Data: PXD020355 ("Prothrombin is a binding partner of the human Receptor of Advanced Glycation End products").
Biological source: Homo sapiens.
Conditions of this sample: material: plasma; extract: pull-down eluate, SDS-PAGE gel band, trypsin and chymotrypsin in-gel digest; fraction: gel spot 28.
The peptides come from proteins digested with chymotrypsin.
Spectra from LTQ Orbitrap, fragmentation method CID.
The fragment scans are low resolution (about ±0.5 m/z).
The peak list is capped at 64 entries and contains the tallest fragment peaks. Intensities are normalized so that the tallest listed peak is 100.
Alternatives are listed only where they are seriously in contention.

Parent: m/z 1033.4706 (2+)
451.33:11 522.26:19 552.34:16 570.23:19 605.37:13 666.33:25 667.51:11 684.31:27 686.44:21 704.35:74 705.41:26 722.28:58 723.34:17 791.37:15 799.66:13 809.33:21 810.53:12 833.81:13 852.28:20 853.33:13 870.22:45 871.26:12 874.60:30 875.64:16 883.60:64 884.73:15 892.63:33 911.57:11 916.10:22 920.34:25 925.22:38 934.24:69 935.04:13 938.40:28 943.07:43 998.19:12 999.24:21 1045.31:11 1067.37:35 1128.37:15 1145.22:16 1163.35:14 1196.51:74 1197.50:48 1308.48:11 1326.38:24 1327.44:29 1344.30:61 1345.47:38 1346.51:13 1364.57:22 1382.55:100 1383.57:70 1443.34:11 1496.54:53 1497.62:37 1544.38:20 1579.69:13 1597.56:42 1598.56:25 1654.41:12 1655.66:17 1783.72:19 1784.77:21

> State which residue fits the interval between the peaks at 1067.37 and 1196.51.
The spacing of 129.14 matches glutamate (E), whose residue mass is 129.04.

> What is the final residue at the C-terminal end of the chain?
Tyrosine, symbol Y.

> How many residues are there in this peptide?
18 amino acid residues.

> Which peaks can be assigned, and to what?
1382.55 -> b12 | 1196.51 -> b11 | 704.35 -> b7-H2O | 1383.57 -> b12 isotope | 1344.30 -> y11 | 722.28 -> b7 | 1496.54 -> b13 | 1197.50 -> b11 isotope | 870.22 -> y7 | 943.07 -> b17 2+ | 1597.56 -> b14 | 1345.47 -> y11 isotope | 1497.62 -> b13 isotope | 1067.37 -> b10 | 1327.44 -> y11-NH3 | 938.40 -> b9 | 705.41 -> b7-H2O isotope | 1598.56 -> b14 isotope | 920.34 -> b9-H2O | 1326.38 -> y11-H2O | 1364.57 -> b12-H2O | 809.33 -> b8 | 999.24 -> y8 | 1784.77 -> b16 isotope | 852.28 -> y7-H2O | 1544.38 -> y13 | 1783.72 -> b16 | 522.26 -> b5 | 570.23 -> y5 | 723.34 -> b7 isotope | 1128.37 -> y9 | 791.37 -> b8-H2O | 853.33 -> y7-H2O isotope | 1579.69 -> b14-H2O | 871.26 -> y7 isotope | 1443.34 -> y12

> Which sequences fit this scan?
AHSILTVSEEEWNTGETY
Probability: 0.99

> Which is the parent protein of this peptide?
Immunoglobulin heavy constant mu (IGHM, P01871), residues 394 to 411.

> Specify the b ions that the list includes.
b5, b7, b8, b9, b10, b11, b12, b13, b14, b16 and b17.